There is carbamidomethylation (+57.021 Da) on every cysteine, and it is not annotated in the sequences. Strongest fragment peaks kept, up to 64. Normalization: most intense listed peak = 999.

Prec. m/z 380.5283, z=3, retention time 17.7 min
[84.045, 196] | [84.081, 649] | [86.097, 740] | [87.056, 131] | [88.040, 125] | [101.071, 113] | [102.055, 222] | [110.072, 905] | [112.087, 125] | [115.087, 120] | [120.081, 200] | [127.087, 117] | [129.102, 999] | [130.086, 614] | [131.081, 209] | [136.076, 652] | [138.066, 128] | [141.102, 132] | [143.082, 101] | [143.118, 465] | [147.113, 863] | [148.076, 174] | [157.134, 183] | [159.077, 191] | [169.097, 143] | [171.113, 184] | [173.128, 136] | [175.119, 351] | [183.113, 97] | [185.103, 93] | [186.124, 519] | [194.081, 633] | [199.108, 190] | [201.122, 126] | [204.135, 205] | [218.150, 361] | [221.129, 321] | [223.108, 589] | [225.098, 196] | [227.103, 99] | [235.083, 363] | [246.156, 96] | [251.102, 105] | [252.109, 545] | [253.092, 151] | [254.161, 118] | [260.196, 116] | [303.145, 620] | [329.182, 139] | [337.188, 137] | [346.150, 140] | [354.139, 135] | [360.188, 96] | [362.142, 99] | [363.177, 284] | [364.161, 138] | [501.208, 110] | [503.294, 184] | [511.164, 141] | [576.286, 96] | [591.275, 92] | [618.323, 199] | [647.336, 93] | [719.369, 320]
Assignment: VASYTDAERK
Conf.: secure
Mods: none
Molecular formula: C48H78N14O18
Precursor mass error: +1.1 ppm
Matched intensity: 34%
Bond coverage: 5 of 9
Protein match: Probable elongation factor 1-beta/1-delta 1 (eef-1B.1, P34460)
Organism: Caenorhabditis elegans
Fragment ions: [(84.045, "immonium E-H2O"), (84.081, "immonium K-NH3"), (88.040, "immonium D"), (102.055, "immonium E"), (112.087, "immonium R-NH3"), (129.102, "y1-H2O"), (130.086, "y1-NH3"), (136.076, "immonium Y"), (143.118, "a2"), (147.113, "y1"), (171.113, "b2"), (360.188, "y6 2+"), (503.294, "y4"), (618.323, "y5"), (719.369, "y6")]

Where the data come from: The study covers Caenorhabditis elegans and Homo sapiens. Enzyme: trypsin. Spectra from Q Exactive HF, fragmentation method HCD.